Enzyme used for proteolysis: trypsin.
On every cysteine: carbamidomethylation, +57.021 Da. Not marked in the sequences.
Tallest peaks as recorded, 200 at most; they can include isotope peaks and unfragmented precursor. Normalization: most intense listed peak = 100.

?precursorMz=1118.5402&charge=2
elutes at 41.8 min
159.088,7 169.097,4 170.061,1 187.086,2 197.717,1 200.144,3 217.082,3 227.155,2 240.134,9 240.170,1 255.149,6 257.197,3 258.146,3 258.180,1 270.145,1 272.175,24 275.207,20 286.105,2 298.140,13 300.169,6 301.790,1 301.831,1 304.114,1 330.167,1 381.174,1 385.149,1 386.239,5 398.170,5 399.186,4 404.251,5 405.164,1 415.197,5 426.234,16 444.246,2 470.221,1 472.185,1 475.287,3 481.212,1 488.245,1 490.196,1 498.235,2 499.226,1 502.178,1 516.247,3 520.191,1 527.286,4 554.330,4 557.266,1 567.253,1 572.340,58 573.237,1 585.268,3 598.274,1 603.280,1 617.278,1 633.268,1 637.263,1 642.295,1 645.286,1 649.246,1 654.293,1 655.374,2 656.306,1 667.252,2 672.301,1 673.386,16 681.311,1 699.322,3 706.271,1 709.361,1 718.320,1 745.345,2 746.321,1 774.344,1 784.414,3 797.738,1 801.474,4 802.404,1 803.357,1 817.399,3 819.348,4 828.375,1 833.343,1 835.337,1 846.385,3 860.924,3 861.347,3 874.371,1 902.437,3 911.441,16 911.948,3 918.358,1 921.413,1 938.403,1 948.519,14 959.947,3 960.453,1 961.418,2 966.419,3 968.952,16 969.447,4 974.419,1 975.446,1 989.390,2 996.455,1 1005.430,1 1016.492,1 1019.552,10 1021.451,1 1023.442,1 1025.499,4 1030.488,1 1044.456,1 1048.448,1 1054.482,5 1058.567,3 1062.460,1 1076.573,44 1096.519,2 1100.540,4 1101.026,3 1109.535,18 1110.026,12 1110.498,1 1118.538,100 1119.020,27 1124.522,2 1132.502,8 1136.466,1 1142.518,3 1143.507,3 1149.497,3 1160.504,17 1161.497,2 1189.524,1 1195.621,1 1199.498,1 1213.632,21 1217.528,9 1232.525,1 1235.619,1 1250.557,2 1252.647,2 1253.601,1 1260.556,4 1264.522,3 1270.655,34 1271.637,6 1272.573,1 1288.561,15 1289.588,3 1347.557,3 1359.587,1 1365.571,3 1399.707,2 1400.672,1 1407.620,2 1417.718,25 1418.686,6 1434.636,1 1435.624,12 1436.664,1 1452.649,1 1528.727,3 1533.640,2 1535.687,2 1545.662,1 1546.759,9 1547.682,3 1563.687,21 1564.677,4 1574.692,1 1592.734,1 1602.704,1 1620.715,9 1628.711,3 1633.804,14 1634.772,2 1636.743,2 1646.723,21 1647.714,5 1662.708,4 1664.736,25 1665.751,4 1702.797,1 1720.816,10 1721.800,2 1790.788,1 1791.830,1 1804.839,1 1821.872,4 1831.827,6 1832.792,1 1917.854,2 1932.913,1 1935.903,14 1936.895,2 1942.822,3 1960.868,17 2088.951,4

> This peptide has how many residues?
Its length is 20 residues.

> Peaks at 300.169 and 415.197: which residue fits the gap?
The gap amounts to 115.028; the matching residue is aspartate (D) at residue mass 115.027.

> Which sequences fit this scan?
WIDTSSEFGHGAFQTPAEKK, very strong, 99%

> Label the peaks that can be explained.
m/z 275.207: y_2
m/z 404.251: y_3
m/z 475.287: y_4
m/z 572.340: y_5
m/z 673.386: y_6
m/z 948.519: y_8
m/z 1019.552: y_9
m/z 1076.573: y_10
m/z 1213.632: y_11
m/z 1270.655: y_12
m/z 1417.718: y_13
m/z 709.361: y_13(2+)
m/z 1546.759: y_14
m/z 1633.804: y_15
m/z 817.399: y_15(2+)
m/z 1720.816: y_16
m/z 860.924: y_16(2+)
m/z 1821.872: y_17
m/z 911.441: y_17(2+)
m/z 968.952: y_18(2+)
m/z 1025.499: y_19(2+)
m/z 300.169: b_2
m/z 415.197: b_3
m/z 516.247: b_4
m/z 603.280: b_5
m/z 819.348: b_7
m/z 966.419: b_8
m/z 1023.442: b_9
m/z 1160.504: b_10
m/z 1217.528: b_11
m/z 1288.561: b_12
m/z 1435.624: b_13
m/z 718.320: b_13(2+)
m/z 1563.687: b_14
m/z 1664.736: b_15
m/z 257.197: y_2-H2O
m/z 258.180: y_2-NH3
m/z 386.239: y_3-H2O
m/z 554.330: y_5-H2O
m/z 655.374: y_6-H2O
m/z 784.414: y_7-NH3
m/z 1058.567: y_10-H2O
m/z 1195.621: y_11-H2O
m/z 1252.647: y_12-H2O
m/z 1399.707: y_13-H2O
m/z 1804.839: y_17-NH3
m/z 902.437: y_17-H2O(2+)
m/z 959.947: y_18-H2O(2+)
m/z 1016.492: y_19-H2O(2+)
m/z 498.235: b_4-H2O
m/z 585.268: b_5-H2O
m/z 672.301: b_6-H2O
m/z 1005.430: b_9-H2O
m/z 1199.498: b_11-H2O
m/z 1545.662: b_14-H2O
m/z 1646.723: b_15-H2O
m/z 272.175: a_2
m/z 1132.502: a_10
m/z 1189.524: a_11
m/z 1260.556: a_12
m/z 1535.687: a_14
m/z 1636.743: a_15
m/z 1109.535: prec-H2O(2+)
m/z 1118.538: prec(2+)
m/z 169.097: internal PA
m/z 217.082: internal DT
m/z 240.134: internal EK-H2O
m/z 258.146: internal EK
m/z 270.145: internal TPA
m/z 286.105: internal DTS-H2O
m/z 298.140: internal PAE
m/z 304.114: internal DTS
m/z 330.167: internal IDT
m/z 399.186: internal TPAE
m/z 405.164: internal TSSE
m/z 426.234: internal PAEK
m/z 911.948: y_17(2+) iso1
m/z 960.453: y_18-H2O(2+) iso1
m/z 969.447: y_18(2+) iso1
m/z 1564.677: b_14 iso1
m/z 1647.714: b_15-H2O iso1
m/z 1665.751: b_15 iso1

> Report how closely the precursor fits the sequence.
+2.8 ppm, based on a calculated m/z of 1118.5371.